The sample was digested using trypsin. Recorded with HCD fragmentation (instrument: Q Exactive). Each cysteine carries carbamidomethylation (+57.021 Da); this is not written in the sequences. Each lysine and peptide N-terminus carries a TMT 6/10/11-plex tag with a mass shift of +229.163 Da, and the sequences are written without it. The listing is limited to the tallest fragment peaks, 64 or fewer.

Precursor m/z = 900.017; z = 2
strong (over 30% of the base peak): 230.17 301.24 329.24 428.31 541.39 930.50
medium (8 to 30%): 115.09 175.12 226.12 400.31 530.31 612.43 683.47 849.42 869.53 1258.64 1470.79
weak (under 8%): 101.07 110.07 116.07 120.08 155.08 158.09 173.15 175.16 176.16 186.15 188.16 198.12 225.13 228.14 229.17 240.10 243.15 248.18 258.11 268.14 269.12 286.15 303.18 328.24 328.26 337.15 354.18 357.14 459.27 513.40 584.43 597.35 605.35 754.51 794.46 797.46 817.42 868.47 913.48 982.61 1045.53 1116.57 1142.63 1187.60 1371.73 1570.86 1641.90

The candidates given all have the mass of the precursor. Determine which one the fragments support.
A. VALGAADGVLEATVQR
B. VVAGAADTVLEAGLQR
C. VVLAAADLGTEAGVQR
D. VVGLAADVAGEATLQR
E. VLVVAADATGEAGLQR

Option C. How many b and y ions match? 4 for A, 6 for B, 20 for C, 6 for D and 6 for E.

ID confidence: 99%
What each peak is: 175.12 y(1)+, 303.18 y(2)+, 459.27 y(4)+, 530.31 y(5)+, 817.42 y(8)+, 930.50 y(9)+, 1045.53 y(10)+, 1116.57 y(11)+, 1187.60 y(12)+, 1258.64 y(13)+, 1371.73 y(14)+, 1470.79 y(15)+, 329.24 b(1)+, 428.31 b(2)+, 541.39 b(3)+, 612.43 b(4)+, 683.47 b(5)+, 754.51 b(6)+, 869.53 b(7)+, 982.61 b(8)+, 158.09 y(1)-NH3+, 286.15 y(2)-NH3+, 913.48 y(9)-NH3+, 301.24 a(1)+, 400.31 a(2)+, 513.40 a(3)+, 584.43 a(4)+, 228.14 internal-VQ, 258.11 internal-AAD, 101.07 immonium Q, 230.17 whole tag